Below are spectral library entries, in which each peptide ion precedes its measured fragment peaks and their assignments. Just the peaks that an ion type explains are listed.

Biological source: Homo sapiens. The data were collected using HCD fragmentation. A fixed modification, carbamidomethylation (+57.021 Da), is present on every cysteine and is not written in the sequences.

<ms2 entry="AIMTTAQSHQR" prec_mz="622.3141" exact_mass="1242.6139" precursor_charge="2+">
<data>
  <p mz="104.053" intensity="24" ann="immonium M"/>
  <p mz="157.134" intensity="100" ann="a2"/>
  <p mz="175.119" intensity="21" ann="y1"/>
  <p mz="185.129" intensity="71" ann="b2"/>
  <p mz="205.101" intensity="16" ann="MT-CO internal"/>
  <p mz="233.096" intensity="7" ann="MT internal"/>
  <p mz="303.177" intensity="10" ann="y2"/>
  <p mz="316.168" intensity="8" ann="b3"/>
  <p mz="399.207" intensity="6" ann="b4-H2O"/>
  <p mz="414.209" intensity="16" ann="y7++"/>
  <p mz="440.236" intensity="15" ann="y3"/>
  <p mz="455.729" intensity="8" ann="y8-H2O++"/>
  <p mz="464.733" intensity="29" ann="y8++"/>
  <p mz="500.254" intensity="6" ann="b5-H2O"/>
  <p mz="521.247" intensity="8" ann="y9-H2O++"/>
  <p mz="521.749" intensity="9" ann="y9-H2O++ isotope"/>
  <p mz="527.268" intensity="31" ann="y4"/>
  <p mz="530.254" intensity="43" ann="y9++"/>
  <p mz="613.305" intensity="9" ann="p-H2O++"/>
  <p mz="655.326" intensity="40" ann="y5"/>
  <p mz="709.341" intensity="5" ann="y6-NH3"/>
  <p mz="726.364" intensity="45" ann="y6"/>
  <p mz="827.411" intensity="77" ann="y7"/>
  <p mz="911.440" intensity="5" ann="y8-NH3"/>
  <p mz="928.458" intensity="86" ann="y8"/>
  <p mz="1041.486" intensity="6" ann="y9-H2O"/>
  <p mz="1059.502" intensity="89" ann="y9"/>
</data>
</ms2>
Posterior probability: 0.99

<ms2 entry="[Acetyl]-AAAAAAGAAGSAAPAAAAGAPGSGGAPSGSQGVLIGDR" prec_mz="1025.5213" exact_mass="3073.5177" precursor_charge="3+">
<data>
  <p mz="169.098" intensity="6" ann="AP internal"/>
  <p mz="175.120" intensity="12" ann="y1"/>
  <p mz="185.093" intensity="15" ann="b2"/>
  <p mz="214.120" intensity="4" ann="AAA internal"/>
  <p mz="228.135" intensity="5" ann="a3"/>
  <p mz="240.136" intensity="11" ann="AAP internal"/>
  <p mz="256.130" intensity="49" ann="b3"/>
  <p mz="271.141" intensity="5" ann="AAAG internal"/>
  <p mz="311.173" intensity="13" ann="AAPA internal"/>
  <p mz="327.168" intensity="85" ann="b4"/>
  <p mz="347.169" intensity="32" ann="y3"/>
  <p mz="382.211" intensity="11" ann="PAAAA internal"/>
  <p mz="398.205" intensity="100" ann="b5"/>
  <p mz="427.195" intensity="11" ann="PGSGGA internal"/>
  <p mz="439.234" intensity="10" ann="PAAAAG internal"/>
  <p mz="460.254" intensity="10" ann="y4"/>
  <p mz="469.243" intensity="64" ann="b6"/>
  <p mz="526.265" intensity="91" ann="b7"/>
  <p mz="573.339" intensity="17" ann="y5"/>
  <p mz="579.290" intensity="4" ann="b8-H2O"/>
  <p mz="593.317" intensity="10" ann="y12++"/>
  <p mz="597.302" intensity="82" ann="b8"/>
  <p mz="650.330" intensity="6" ann="b9-H2O"/>
  <p mz="668.340" intensity="45" ann="b9"/>
  <p mz="707.353" intensity="5" ann="b10-H2O"/>
  <p mz="725.361" intensity="22" ann="b10"/>
  <p mz="729.430" intensity="7" ann="y7"/>
  <p mz="794.381" intensity="5" ann="b11-H2O"/>
  <p mz="806.412" intensity="41" ann="y18++"/>
  <p mz="812.393" intensity="4" ann="b11"/>
  <p mz="841.935" intensity="4" ann="y19++"/>
  <p mz="865.424" intensity="11" ann="b12-H2O"/>
  <p mz="936.460" intensity="10" ann="b13-H2O"/>
  <p mz="954.471" intensity="6" ann="b13"/>
  <p mz="1001.544" intensity="6" ann="y10"/>
  <p mz="1061.047" intensity="13" ann="y25++"/>
  <p mz="1096.557" intensity="6" ann="y26++"/>
  <p mz="1185.628" intensity="49" ann="y12"/>
  <p mz="1256.663" intensity="4" ann="y13"/>
  <p mz="1313.689" intensity="6" ann="y14"/>
  <p mz="1370.710" intensity="9" ann="y15"/>
  <p mz="1611.819" intensity="61" ann="y18"/>
  <p mz="1739.879" intensity="9" ann="y20"/>
</data>
</ms2>
Posterior probability: 0.99

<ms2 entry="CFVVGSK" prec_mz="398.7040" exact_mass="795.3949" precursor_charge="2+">
<data>
  <p mz="120.081" intensity="35" ann="immonium F"/>
  <p mz="129.102" intensity="72" ann="y1-H2O"/>
  <p mz="130.086" intensity="22" ann="y1-NH3"/>
  <p mz="133.043" intensity="43" ann="a1"/>
  <p mz="147.112" intensity="34" ann="y1"/>
  <p mz="157.097" intensity="5" ann="VG internal"/>
  <p mz="171.149" intensity="11" ann="VV-CO internal"/>
  <p mz="199.144" intensity="9" ann="VV internal"/>
  <p mz="216.134" intensity="11" ann="y2-H2O"/>
  <p mz="219.149" intensity="6" ann="FV-CO internal"/>
  <p mz="234.144" intensity="20" ann="y2"/>
  <p mz="247.143" intensity="6" ann="FV internal"/>
  <p mz="273.154" intensity="8" ann="y3-H2O"/>
  <p mz="280.111" intensity="100" ann="a2"/>
  <p mz="290.095" intensity="6" ann="b2-H2O"/>
  <p mz="291.166" intensity="71" ann="y3"/>
  <p mz="308.105" intensity="25" ann="b2"/>
  <p mz="372.225" intensity="6" ann="y4-H2O"/>
  <p mz="389.699" intensity="8" ann="p-H2O++"/>
  <p mz="390.235" intensity="55" ann="y4"/>
  <p mz="407.174" intensity="13" ann="b3"/>
  <p mz="489.302" intensity="54" ann="y5"/>
  <p mz="636.372" intensity="19" ann="y6"/>
</data>
</ms2>
Posterior probability: 0.99